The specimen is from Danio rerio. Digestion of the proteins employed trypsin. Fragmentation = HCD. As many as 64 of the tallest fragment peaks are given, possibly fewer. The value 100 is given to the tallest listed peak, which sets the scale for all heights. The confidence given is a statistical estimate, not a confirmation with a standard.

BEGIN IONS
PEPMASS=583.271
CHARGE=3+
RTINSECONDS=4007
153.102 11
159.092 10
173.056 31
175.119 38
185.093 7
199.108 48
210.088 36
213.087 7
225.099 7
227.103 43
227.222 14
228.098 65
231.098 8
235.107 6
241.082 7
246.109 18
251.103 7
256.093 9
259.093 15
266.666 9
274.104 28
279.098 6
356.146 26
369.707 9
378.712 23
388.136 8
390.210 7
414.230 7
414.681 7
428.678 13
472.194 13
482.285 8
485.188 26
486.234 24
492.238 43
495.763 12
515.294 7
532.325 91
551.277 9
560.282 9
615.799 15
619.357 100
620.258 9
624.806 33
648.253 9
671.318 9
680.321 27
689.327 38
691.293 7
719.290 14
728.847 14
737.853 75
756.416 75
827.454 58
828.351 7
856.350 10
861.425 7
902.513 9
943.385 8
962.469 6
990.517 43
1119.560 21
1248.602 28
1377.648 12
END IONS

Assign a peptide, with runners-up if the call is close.
  DGTPEEEYAHSPFIR	confident

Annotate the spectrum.
y(1) 175.119, y(4) 532.325, y(4)^2 266.666, y(5) 619.357, y(6) 756.416, y(6)^2 378.712, y(7) 827.454, y(7)^2 414.230, y(8) 990.517, y(8)^2 495.763, y(9) 1119.560, y(9)^2 560.282, y(10) 1248.602, y(10)^2 624.806, y(11) 1377.648, y(11)^2 689.327, y(12)^2 737.853, y(12)^3 492.238, b(2) 173.056, b(3) 274.104, y(4)-NH3 515.294, y(6)-H2O^2 369.707, y(9)-H2O^2 551.277, y(10)-H2O^2 615.799, y(11)-H2O^2 680.321, y(12)-H2O^2 728.847, b(3)-H2O 256.093, a(3) 246.109, internal-SP 185.093, internal-TP 199.108, internal-HS 225.099, internal-PE 227.103, internal-EE-CO 231.098, internal-YA 235.107, internal-EE-H2O 241.082, internal-EE 259.093, internal-PEE 356.146, internal-EEE 388.136, internal-PEEE 485.188, internal-PEEEY 648.253, internal-PEEEYA 719.290